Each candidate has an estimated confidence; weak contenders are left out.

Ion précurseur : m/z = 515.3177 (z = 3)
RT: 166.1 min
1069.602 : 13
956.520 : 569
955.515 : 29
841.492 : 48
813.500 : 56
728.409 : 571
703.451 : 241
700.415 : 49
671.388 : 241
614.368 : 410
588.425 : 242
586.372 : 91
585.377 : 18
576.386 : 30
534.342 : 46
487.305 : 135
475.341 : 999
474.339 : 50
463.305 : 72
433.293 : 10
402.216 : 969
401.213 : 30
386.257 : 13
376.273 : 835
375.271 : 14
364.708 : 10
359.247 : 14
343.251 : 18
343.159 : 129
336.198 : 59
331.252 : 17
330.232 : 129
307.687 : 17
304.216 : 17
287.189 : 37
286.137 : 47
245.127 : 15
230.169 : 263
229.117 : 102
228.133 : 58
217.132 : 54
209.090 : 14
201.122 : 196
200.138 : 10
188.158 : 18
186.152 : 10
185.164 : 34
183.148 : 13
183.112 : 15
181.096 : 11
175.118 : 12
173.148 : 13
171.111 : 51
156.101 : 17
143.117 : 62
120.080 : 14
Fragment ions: 376.273: y1 +K[+229.1629]; 475.341: y2 +V; 588.425: y3 +I; 703.451: y4 +D; 287.189: b1 +[+229.1629]-G; 402.216: b2 +D; 614.368: b4 +LV; 671.388: b5 +G; 728.409: b6 +G; 841.492: b7 +L; 956.520: b8 +D; 1069.602: b9 +I; 359.247: y1-NH3; 487.305: a3; 586.372: a4; 700.415: a6; 813.500: a7; 143.117: internal GL-CO; 171.111: internal GL; 201.122: internal DL-CO; 228.133: internal GGL; 229.117: internal DL; 286.137: internal GLD; 343.159: internal GGLD; 230.169: tag ion
Top hit: [+229.1629]-GDLVGGLDIVK[+229.1629]
Conf.: 99%
Mods: a TMT 6/10/11-plex tag on the N-terminus and a TMT 6/10/11-plex tag on K11
Formula: C64[13C]8H124N14[15N]2O20
Calculated monoisotopic mass: 1542.9387 Da
Precursor error: -4.8 ppm
Intensity explained: 89%
Backbone bonds with an ion: 9 of 10
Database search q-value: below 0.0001
Residues whose order the peaks leave open: L3-V4

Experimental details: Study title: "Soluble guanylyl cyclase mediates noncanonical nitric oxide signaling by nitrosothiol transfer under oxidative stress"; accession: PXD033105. The study's record names Mus musculus and Rattus norvegicus. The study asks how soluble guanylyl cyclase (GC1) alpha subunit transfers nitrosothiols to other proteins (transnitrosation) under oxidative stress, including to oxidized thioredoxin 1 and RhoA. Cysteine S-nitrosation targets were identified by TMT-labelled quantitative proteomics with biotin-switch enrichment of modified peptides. The sample was digested using trypsin. Acquired on Q Exactive HF.